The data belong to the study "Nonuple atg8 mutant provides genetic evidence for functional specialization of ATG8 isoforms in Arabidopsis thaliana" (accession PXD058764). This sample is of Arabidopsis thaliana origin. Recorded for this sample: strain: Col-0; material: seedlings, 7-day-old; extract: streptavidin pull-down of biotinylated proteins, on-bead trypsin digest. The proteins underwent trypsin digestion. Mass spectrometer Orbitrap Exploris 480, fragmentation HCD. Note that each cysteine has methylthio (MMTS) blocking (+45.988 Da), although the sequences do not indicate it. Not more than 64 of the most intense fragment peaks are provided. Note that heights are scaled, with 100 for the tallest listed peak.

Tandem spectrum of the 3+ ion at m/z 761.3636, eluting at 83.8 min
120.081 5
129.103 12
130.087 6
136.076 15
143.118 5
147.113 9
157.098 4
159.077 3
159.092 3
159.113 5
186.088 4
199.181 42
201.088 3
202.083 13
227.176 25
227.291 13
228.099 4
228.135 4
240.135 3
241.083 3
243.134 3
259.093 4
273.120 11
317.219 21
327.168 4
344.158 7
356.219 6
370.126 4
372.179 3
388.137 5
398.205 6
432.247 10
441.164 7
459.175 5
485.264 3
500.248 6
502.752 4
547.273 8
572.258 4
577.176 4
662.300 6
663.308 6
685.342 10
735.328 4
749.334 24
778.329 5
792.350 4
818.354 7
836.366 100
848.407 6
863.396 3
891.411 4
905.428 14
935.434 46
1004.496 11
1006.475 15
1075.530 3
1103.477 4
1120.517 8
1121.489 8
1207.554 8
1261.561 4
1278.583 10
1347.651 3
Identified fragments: y1 147.113, y3 317.219, y3^2 159.113, y4 432.247, y5 547.273, y6 662.300, y7 749.334, y8 836.366, y9 935.434, y10 1006.475, y11 1120.517, y12 1207.554, y13 1278.583, b2 227.176, b3 356.219, b4 485.264, b6 685.342, b7 848.407, b8 905.428, b9 1004.496, b10 1075.530, b13 1347.651, y1-H2O 129.103, y1-NH3 130.087, y8-H2O 818.354, y13-NH3 1261.561, a2 199.181, internal GV 157.098, internal AS 159.077, internal NA 186.088, internal EA 201.088, internal SN 202.083, internal GVA 228.135, internal EE-H2O 241.083, internal IE 243.134, internal EE 259.093, internal ASN 273.120, internal ASNA 344.158, internal EEE-H2O 370.126, internal IEE 372.179, internal EEE 388.137, internal EEEA 459.175, Imm-Y 136.076
Peptide: LIEEEAYGVASNAVSSDDDGIK [confident]
Modified residues: none; Formula: C96H152N24O40; Theoretical neutral mass: 2281.0598 Da; Precursor mass error: +4.0 ppm; Cleavages seen: 18 of 21; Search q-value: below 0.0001